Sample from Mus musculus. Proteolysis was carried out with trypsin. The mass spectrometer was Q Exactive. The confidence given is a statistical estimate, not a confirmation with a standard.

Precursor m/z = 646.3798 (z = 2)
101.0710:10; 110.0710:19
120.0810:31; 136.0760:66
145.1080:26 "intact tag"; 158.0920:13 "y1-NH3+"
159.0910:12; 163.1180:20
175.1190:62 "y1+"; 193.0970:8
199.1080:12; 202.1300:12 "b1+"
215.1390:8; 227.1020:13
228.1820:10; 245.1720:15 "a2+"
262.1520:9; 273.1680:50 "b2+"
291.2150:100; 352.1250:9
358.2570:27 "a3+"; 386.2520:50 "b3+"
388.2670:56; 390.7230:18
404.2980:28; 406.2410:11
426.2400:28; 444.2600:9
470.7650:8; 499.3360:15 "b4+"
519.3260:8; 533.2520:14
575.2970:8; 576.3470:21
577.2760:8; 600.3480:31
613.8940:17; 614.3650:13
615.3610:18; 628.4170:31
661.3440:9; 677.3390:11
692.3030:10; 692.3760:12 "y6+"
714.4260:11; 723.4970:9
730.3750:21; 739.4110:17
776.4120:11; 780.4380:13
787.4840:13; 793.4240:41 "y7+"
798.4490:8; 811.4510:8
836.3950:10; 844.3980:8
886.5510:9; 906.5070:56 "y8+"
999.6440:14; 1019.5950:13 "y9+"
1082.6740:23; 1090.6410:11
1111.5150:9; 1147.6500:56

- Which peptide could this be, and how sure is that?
  1. (itraq4)-GAILTTMLATR, 99%

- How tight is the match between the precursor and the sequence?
  Calculated m/z 646.3798 implies an error of -0.1 ppm.

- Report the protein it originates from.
  Calcium/calmodulin-dependent protein kinase type II subunit alpha (Camk2a, P11798), residues 301 to 311; number of other genes with the same peptide: 2.